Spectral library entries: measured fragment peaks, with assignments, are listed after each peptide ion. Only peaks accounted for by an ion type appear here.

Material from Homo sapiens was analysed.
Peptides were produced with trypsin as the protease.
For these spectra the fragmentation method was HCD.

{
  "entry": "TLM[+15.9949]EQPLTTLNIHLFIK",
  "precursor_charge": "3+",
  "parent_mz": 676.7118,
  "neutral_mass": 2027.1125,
  "productMz": [120.081, 129.102, 130.087, 147.113, 183.150, 187.144, 197.128, 211.144, 215.139, 228.134, 251.151, 258.108, 260.198, 261.161, 277.086, 294.182, 298.175, 312.190, 362.175, 405.144, 407.265, 520.351, 555.280, 600.364, 619.272, 657.411, 696.419, 696.922, 705.432, 760.459, 760.954, 770.500, 884.541, 997.627, 1098.672, 1199.717, 1409.852],
  "intensity": [321, 167, 94, 193, 216, 999, 87, 117, 308, 79, 82, 84, 119, 82, 233, 92, 76, 106, 130, 442, 175, 170, 90, 159, 201, 332, 97, 133, 456, 186, 292, 142, 339, 165, 269, 365, 326],
  "ann": ["F immonium", "y(1)-H2O", "y(1)-NH3", "y(1)", "int. PL-CO", "a(2)", "b(2)-H2O", "int. PL", "b(2)", "int. LN", "int. IH", "int. EQ", "y(2)", "int. LF", "int. M[+15.9949]E", "int. PLT-H2O", "b(3)-CH4SO", "int. PLT", "b(3)", "int. M[+15.9949]EQ", "y(3)", "y(4)", "b(5)-CH4SO", "y(10)²⁺", "b(5)", "y(5)", "y(12)-H2O²⁺", "y(12)-NH3²⁺", "y(12)²⁺", "y(13)-H2O²⁺", "y(13)-NH3²⁺", "y(6)", "y(7)", "y(8)", "y(9)", "y(10)", "y(12)"]
}
Reliability: 99%

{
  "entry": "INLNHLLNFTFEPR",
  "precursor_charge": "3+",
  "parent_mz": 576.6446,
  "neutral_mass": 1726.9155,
  "productMz": [120.081, 175.119, 200.140, 211.108, 221.129, 228.134, 249.124, 252.109, 255.146, 272.172, 365.193, 401.215, 478.279, 479.233, 548.283, 592.319, 637.334, 637.838, 649.330, 688.384, 694.358, 705.408, 796.399, 799.412, 799.913, 807.928, 808.426, 818.492, 893.422, 910.446, 915.503, 932.532, 1006.502, 1023.526, 1136.610],
  "intensity": [950, 118, 105, 126, 117, 291, 84, 86, 185, 999, 208, 140, 133, 70, 916, 261, 81, 85, 849, 108, 94, 356, 405, 107, 141, 191, 215, 150, 85, 480, 107, 258, 99, 370, 200],
  "ann": ["F immonium", "y(1)", "a(2)", "b(2)-NH3", "int. FT-CO", "b(2)", "int. FT", "int. NH", "y(2)-NH3", "y(2)", "int. LNH", "y(3)", "int. LNHL", "int. NLNH", "y(4)", "b(5)", "y(10)²⁺", "y(10)²⁺ 13C", "y(5)", "b(6)-NH3", "y(11)²⁺", "b(6)", "y(6)", "y(13)-NH3²⁺", "y(13)-NH3²⁺ 13C", "y(13)²⁺", "y(13)²⁺ 13C", "b(7)", "y(7)-NH3", "y(7)", "b(8)-NH3", "b(8)", "y(8)-NH3", "y(8)", "y(9)"]
}
Reliability: 99%

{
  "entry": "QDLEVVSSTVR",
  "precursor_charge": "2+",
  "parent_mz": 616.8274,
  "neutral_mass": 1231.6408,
  "productMz": [175.119, 183.113, 201.123, 216.098, 226.082, 227.066, 229.118, 243.134, 244.093, 257.161, 274.187, 339.165, 340.150, 342.203, 357.177, 375.234, 445.241, 462.267, 468.209, 469.194, 486.218, 531.290, 532.274, 549.299, 567.278, 568.262, 607.821, 630.357, 648.368, 666.348, 747.436, 858.467, 876.478, 989.563, 1104.588],
  "intensity": [151, 33, 67, 46, 360, 90, 44, 242, 161, 19, 33, 143, 276, 16, 183, 32, 19, 128, 200, 235, 54, 17, 18, 681, 85, 61, 275, 51, 999, 16, 735, 57, 402, 308, 55],
  "ann": ["y(1)", "int. TV-H2O", "int. TV", "a(2)", "b(2)-H2O", "b(2)-NH3", "int. DL", "int. LE", "b(2)", "y(2)-NH3", "y(2)", "b(3)-H2O", "b(3)-NH3", "int. LEV", "b(3)", "y(3)", "y(4)-NH3", "y(4)", "b(4)-H2O", "b(4)-NH3", "b(4)", "y(5)-H2O", "y(5)-NH3", "y(5)", "b(5)-H2O", "b(5)-NH3", "precursor-H2O²⁺", "y(6)-H2O", "y(6)", "b(6)-H2O", "y(7)", "y(8)-H2O", "y(8)", "y(9)", "y(10)"]
}
Reliability: 99%